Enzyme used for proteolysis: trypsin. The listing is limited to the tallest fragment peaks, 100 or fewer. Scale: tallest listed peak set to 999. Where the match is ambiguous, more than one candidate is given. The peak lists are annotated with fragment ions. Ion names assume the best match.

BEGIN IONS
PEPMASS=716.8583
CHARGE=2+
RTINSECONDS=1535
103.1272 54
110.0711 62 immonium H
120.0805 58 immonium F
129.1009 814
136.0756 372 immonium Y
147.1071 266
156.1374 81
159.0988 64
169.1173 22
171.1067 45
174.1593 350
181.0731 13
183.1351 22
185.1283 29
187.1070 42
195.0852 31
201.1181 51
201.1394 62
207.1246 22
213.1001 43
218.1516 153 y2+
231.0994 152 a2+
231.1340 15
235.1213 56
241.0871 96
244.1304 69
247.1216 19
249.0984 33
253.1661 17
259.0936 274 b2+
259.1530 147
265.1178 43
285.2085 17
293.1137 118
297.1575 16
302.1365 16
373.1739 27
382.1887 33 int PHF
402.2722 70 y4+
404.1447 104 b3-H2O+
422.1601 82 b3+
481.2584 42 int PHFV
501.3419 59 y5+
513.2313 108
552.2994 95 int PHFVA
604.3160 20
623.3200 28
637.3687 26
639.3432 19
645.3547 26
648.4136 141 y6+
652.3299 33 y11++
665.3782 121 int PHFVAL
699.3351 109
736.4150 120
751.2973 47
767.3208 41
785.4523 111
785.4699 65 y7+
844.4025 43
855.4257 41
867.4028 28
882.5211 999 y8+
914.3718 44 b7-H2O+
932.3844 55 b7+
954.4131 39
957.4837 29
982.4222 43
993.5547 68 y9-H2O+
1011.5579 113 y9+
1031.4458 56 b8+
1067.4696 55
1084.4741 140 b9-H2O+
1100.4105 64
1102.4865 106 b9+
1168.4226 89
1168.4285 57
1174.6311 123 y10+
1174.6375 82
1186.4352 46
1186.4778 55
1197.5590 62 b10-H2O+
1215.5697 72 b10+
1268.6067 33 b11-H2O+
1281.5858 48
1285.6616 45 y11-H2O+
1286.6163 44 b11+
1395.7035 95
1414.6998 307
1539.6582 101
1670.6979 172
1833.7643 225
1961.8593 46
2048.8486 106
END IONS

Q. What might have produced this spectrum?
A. EEYEPHFVALAK
Match probability: 0.99

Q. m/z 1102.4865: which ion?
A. m/z 1102.4865 represents b9+, namely the first 9 residues (EEYEPHFVA), charge 1+.

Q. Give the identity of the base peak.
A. At m/z 882.5211: y8+, corresponding to the last 8 residues (PHFVALAK), charge 1+.

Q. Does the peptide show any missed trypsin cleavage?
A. No, none.

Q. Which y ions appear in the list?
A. y2, y4, y5, y6, y7, y8, y9, y10 and y11.